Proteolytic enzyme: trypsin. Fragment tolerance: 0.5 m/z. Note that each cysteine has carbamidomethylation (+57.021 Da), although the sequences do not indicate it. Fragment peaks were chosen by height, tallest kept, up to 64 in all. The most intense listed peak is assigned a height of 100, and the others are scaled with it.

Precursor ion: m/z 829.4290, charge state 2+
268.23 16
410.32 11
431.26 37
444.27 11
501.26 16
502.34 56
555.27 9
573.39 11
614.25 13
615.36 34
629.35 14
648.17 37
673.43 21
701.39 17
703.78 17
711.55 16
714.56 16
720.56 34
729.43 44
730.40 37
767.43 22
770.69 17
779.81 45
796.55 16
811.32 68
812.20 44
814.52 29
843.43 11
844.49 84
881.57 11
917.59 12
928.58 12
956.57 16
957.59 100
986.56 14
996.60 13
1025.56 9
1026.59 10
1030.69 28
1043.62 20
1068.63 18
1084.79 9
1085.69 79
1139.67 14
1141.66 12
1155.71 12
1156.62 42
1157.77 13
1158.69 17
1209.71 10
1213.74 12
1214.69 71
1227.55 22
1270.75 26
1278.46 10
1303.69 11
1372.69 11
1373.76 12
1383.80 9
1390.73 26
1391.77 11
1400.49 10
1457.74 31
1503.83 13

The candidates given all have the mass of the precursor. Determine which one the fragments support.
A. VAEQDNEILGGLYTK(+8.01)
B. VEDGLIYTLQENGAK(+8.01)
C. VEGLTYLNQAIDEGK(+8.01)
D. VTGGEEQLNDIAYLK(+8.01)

It's D: VTGGEEQLNDIAYLK(+8.01). Matched b and y ions: 4 for A, 4 for B, 4 for C and 23 for D.

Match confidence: almost certain
Ion assignments:
957.59	y8+
844.49	y7+
1085.69	y9+
1214.69	y10+
502.34	y4+
779.81	y14++
729.43	y13++
1156.62	b11+
431.26	y3+
720.56	y13-H2O++
615.36	y5+
1457.74	y13+
814.52	b8+
1390.73	b13+
1227.55	b12+
1043.62	b10+
1068.63	y9-NH3+
701.39	b7+
268.23	y2+
1503.83	b14+
1157.77	b11+ isotope
928.58	b9+
444.27	b5+
1372.69	b13-H2O+
573.39	b6+
1391.77	b13+ isotope
1025.56	b10-H2O+
555.27	b6-H2O+